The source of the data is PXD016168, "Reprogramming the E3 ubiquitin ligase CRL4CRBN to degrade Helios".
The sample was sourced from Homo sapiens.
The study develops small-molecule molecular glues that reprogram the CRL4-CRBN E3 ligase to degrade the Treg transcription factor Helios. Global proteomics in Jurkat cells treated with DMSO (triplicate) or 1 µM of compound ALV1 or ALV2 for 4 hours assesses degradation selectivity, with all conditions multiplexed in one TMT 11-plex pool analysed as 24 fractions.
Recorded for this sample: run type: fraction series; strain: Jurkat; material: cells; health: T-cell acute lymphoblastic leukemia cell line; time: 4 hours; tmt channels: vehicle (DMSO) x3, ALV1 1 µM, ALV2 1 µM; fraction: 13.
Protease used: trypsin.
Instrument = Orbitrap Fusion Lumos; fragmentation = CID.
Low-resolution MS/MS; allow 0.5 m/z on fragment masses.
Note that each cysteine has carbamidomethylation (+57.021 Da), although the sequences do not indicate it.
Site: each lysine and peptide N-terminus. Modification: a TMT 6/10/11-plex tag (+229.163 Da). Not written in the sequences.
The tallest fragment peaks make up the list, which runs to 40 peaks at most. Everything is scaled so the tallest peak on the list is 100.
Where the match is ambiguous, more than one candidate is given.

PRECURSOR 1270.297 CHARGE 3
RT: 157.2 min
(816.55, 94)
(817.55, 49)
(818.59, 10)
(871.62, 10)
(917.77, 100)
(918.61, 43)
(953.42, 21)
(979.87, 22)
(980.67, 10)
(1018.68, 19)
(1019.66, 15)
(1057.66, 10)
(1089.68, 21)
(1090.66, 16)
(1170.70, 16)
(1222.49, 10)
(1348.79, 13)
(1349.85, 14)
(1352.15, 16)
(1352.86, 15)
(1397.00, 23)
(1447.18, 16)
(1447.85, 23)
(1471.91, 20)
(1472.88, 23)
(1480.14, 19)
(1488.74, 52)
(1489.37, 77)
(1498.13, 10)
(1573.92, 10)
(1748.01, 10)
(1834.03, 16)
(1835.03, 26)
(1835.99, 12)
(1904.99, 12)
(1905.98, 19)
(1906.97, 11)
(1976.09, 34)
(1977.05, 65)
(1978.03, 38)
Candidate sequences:
1) EINDVAGEIDSVTSSGTAPSTTVSTAATTPGSAIDTR, probability 90%
PTMs: only the fixed ones
Explained intensity: 50%
Backbone bonds with an ion: 11 of 36
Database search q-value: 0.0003
Species: Homo sapiens
Order not shown by the fragments: E1-A6, G7-E8, D10-V12, T13-A18, P19-T22, S24-A26, P30-R37
Assignments:
(816.55, 94) = y8+
(817.55, 49) = y8+ M+1
(818.59, 10) = none
(871.62, 10) = b6+
(917.77, 100) = y19++
(918.61, 43) = none
(953.42, 21) = none
(979.87, 22) = b18-H2O++
(980.67, 10) = none
(1018.68, 19) = y10+
(1019.66, 15) = y10+ M+1
(1057.66, 10) = b8+
(1089.68, 21) = y11+
(1090.66, 16) = y11+ M+1
(1170.70, 16) = b9+
(1222.49, 10) = b23-H2O++
(1348.79, 13) = y14+
(1349.85, 14) = none
(1352.15, 16) = none
(1352.86, 15) = none
(1397.00, 23) = none
(1447.18, 16) = b28++
(1447.85, 23) = y15+
(1471.91, 20) = b12+
(1472.88, 23) = none
(1480.14, 19) = none
(1488.74, 52) = none
(1489.37, 77) = none
(1498.13, 10) = none
(1573.92, 10) = none
(1748.01, 10) = none
(1834.03, 16) = y19+
(1835.03, 26) = none
(1835.99, 12) = none
(1904.99, 12) = b17+ or y20+
(1905.98, 19) = none
(1906.97, 11) = none
(1976.09, 34) = b18+
(1977.05, 65) = none
(1978.03, 38) = none